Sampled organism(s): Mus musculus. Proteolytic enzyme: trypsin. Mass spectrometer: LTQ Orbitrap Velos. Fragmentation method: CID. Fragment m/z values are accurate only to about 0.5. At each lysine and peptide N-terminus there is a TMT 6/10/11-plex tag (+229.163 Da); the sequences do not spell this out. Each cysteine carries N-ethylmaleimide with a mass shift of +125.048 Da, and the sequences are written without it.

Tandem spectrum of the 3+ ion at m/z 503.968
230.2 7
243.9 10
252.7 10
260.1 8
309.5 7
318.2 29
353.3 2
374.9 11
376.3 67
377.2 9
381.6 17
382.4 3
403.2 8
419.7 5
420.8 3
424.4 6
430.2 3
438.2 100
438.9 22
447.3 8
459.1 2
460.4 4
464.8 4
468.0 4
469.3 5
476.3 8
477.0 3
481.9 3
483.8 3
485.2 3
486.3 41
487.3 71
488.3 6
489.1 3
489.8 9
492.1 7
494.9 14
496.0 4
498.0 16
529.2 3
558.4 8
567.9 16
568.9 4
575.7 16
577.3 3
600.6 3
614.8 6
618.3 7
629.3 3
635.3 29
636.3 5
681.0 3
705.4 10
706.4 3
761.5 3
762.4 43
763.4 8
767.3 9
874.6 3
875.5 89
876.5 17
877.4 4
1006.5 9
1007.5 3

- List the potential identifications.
  #1 TQVFGLMQK - near certain, 99%

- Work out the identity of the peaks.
  376.3 → y1
252.7 → y2++
635.3 → y3
318.2 → y3++
374.9 → y4++
403.2 → y5++
459.1 → b2
558.4 → b3
705.4 → b4
353.3 → b4++
762.4 → b5
381.6 → b5++
875.5 → b6
438.2 → b6++
1006.5 → b7
567.9 → b8++
486.3 → y2-H2O
618.3 → y3-NH3
494.9 → b7-H2O++
498.0 → parent-H2O+++
377.2 → y1 13C
636.3 → y3 13C
706.4 → b4 13C
763.4 → b5 13C
876.5 → b6 13C
1007.5 → b7 13C